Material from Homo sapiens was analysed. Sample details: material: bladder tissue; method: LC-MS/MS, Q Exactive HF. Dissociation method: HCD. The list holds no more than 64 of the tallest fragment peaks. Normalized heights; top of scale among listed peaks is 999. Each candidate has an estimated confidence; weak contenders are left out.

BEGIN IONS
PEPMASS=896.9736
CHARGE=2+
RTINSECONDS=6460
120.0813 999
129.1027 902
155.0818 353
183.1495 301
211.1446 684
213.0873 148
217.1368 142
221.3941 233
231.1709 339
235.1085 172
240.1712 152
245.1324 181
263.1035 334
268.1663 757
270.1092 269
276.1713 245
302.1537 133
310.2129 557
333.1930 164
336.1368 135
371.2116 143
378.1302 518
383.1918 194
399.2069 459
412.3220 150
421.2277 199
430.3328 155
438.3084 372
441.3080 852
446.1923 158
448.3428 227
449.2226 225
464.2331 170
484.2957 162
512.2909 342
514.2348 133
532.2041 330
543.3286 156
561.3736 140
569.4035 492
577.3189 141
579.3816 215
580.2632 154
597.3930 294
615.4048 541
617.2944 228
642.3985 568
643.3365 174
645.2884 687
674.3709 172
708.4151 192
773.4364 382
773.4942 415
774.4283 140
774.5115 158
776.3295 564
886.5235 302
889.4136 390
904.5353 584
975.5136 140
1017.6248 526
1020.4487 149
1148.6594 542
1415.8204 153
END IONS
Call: FDDPGLMLMGFKPLVL (confidence 99%)
Mods: none
Chemical formula: C85H133N17O21S2
Explained intensity: 70%
Bonds covered: 10 of 15
From protein: X-ray repair cross-complementing protein 6 (XRCC6, P12956)
Position in protein: 340-355
Labelled peaks: 120.0813 = imm(F) | 155.0818 = PG internal | 183.1495 = PL-CO internal | 211.1446 = PL internal | 213.0873 = DP internal | 217.1368 = LM-CO internal | 231.1709 = y2 | 235.1085 = a2 | 245.1324 = LM internal | 263.1035 = b2 | 268.1663 = PGL internal | 270.1092 = DPG internal | 276.1713 = FK internal | 302.1537 = GLM internal | 310.2129 = PLV internal | 333.1930 = GFK internal | 336.1368 = MGF internal | 378.1302 = b3 | 383.1918 = DPGL internal | 399.2069 = PGLM internal | 438.3084 = KPLV internal | 441.3080 = y4 | 449.2226 = LMGF internal | 464.2331 = MGFK internal | 512.2909 = PGLML internal | 532.2041 = b5 | 569.4035 = y5 | 617.2944 = a6 | 643.3365 = PGLMLM internal | 645.2884 = b6 | 708.4151 = y13++ | 773.4942 = y7 | 776.3295 = b7 | 889.4136 = b8 | 904.5353 = y8 | 1017.6248 = y9 | 1020.4487 = b9 | 1148.6594 = y10 | 1415.8204 = y13